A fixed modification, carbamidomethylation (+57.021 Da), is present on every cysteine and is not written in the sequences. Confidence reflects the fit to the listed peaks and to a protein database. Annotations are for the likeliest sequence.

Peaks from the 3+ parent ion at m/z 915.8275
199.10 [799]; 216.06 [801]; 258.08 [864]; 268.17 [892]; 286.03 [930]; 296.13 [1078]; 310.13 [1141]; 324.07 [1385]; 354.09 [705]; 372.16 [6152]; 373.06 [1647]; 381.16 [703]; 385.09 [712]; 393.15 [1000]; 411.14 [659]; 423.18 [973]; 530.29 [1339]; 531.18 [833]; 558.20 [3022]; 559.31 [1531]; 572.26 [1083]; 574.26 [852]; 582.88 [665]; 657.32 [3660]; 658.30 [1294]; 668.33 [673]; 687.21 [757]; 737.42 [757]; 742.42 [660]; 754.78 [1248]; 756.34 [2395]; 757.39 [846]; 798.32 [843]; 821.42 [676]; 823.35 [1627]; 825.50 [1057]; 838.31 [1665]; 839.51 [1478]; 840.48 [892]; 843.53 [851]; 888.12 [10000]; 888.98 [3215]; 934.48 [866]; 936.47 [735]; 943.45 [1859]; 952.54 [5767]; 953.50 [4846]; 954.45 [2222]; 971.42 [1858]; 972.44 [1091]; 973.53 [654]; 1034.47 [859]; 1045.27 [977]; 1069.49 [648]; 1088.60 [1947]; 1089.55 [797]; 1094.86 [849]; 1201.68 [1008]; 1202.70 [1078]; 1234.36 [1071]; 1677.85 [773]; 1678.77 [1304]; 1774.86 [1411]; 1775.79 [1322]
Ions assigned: 268.17 (y2 +LK(+8.01)), 381.16 (y3 +L), 742.42 (y6 +MTE), 952.54 (y8 +PL), 1088.60 (y9 +K(+8.01)), 1201.68 (y10 +L), 1677.85 (y14), 1774.86 (y15 +P), 888.12 (y15(2+)), 1045.27 (y18(2+) +VSQ), 1094.86 (y19(2+) +V), 372.16 (b3 +YAH), 558.20 (b4 +W), 657.32 (b5 +V), 756.34 (b6 +V), 971.42 (b8 +SQ), 934.48 (y8-18), 354.09 (b3-18), 530.29 (a4), 373.06 (b3 13C), 658.30 (b5 13C), 757.39 (b6 13C), 972.44 (b8 13C), 1089.55 (y9 13C), 1775.79 (y15 13C)
First choice: YAHWVVSQPPDTYLK(+8.01)PLMTELLK(+8.01) (very strong, 99%)
Molecular formula: C117[13C]12H197N25[15N]4O34S
Calculated monoisotopic mass: 2744.4582 Da
Precursor mass error: +0.9 ppm
Share of listed intensity explained: 53%
Source protein: Transportin-1 (TNPO1, Q92973)
Protein positions: 473-495
Species: Homo sapiens
Neutral mass: 2744.461 Da
Residues the ladder does not order: Y1-H3, S7-Q8, P10-Y13, P16-L17, M18-E20, L22-K23

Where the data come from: The sample was sourced from Homo sapiens. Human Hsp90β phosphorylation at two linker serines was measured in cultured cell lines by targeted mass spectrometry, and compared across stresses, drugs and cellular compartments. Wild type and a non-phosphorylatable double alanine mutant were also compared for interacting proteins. MS/MS acquired on Orbitrap Fusion. Fragment masses are of low resolution, good to about 0.5 m/z.